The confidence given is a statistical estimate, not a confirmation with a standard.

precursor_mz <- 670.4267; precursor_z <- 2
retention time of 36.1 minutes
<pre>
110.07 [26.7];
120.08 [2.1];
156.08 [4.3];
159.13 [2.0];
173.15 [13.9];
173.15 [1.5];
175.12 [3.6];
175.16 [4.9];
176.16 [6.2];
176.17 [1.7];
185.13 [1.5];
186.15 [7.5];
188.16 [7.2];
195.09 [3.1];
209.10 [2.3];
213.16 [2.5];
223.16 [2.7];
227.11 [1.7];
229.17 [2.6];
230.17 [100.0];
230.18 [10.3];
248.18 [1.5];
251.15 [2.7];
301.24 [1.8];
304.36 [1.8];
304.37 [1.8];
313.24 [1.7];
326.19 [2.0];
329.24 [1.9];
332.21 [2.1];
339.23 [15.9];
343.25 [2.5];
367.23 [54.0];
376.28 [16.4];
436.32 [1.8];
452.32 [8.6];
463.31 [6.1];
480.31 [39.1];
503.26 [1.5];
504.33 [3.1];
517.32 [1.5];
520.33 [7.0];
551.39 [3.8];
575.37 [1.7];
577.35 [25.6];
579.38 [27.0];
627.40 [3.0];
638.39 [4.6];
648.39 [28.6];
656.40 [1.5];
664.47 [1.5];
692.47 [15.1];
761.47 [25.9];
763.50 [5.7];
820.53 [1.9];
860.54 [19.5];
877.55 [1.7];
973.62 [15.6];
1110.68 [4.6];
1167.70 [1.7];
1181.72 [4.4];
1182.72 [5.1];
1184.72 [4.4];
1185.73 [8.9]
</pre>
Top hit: (+229.16)-HLVLAGGSK(+229.16), probability 0.99
Modifications: a TMT 6/10/11-plex tag on the N-terminus and a TMT 6/10/11-plex tag on K9 | Mass error: -0.1 ppm | Intensity explained: 76% | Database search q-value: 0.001 | Source protein: Transcription elongation factor SPT5 (SUPT5H, O00267) | Location: 642-650
Fragment assignments:
<pre>
110.07 [26.7] "immonium H";
120.08 [2.1] "none";
156.08 [4.3] "none";
159.13 [2.0] "none";
173.15 [13.9] "none";
173.15 [1.5] "none";
175.12 [3.6] "none";
175.16 [4.9] "none";
176.16 [6.2] "none";
176.17 [1.7] "none";
185.13 [1.5] "internal LA";
186.15 [7.5] "none";
188.16 [7.2] "none";
195.09 [3.1] "none";
209.10 [2.3] "none";
213.16 [2.5] "internal LV";
223.16 [2.7] "none";
227.11 [1.7] "none";
229.17 [2.6] "none";
230.17 [100.0] "whole tag";
230.18 [10.3] "none";
248.18 [1.5] "none";
251.15 [2.7] "none";
301.24 [1.8] "none";
304.36 [1.8] "none";
304.37 [1.8] "none";
313.24 [1.7] "none";
326.19 [2.0] "none";
329.24 [1.9] "none";
332.21 [2.1] "none";
339.23 [15.9] "a(1)";
343.25 [2.5] "none";
367.23 [54.0] "b(1)";
376.28 [16.4] "y(1)";
436.32 [1.8] "none";
452.32 [8.6] "a(2)";
463.31 [6.1] "y(2)";
480.31 [39.1] "b(2)";
503.26 [1.5] "none";
504.33 [3.1] "none";
517.32 [1.5] "none";
520.33 [7.0] "y(3)";
551.39 [3.8] "a(3)";
575.37 [1.7] "none";
577.35 [25.6] "y(4)";
579.38 [27.0] "b(3)";
627.40 [3.0] "none";
638.39 [4.6] "none";
648.39 [28.6] "y(5)";
656.40 [1.5] "none";
664.47 [1.5] "a(4)";
692.47 [15.1] "b(4)";
761.47 [25.9] "y(6)";
763.50 [5.7] "b(5)";
820.53 [1.9] "b(6)";
860.54 [19.5] "y(7)";
877.55 [1.7] "b(7)";
973.62 [15.6] "y(8)";
1110.68 [4.6] "none";
1167.70 [1.7] "none";
1181.72 [4.4] "none";
1182.72 [5.1] "none";
1184.72 [4.4] "none";
1185.73 [8.9] "none"
</pre>

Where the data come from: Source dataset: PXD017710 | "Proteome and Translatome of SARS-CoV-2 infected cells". Organism: Homo sapiens. Proteolytic enzyme: trypsin. The measurements used Q Exactive HF as the mass spectrometer and HCD for fragmentation.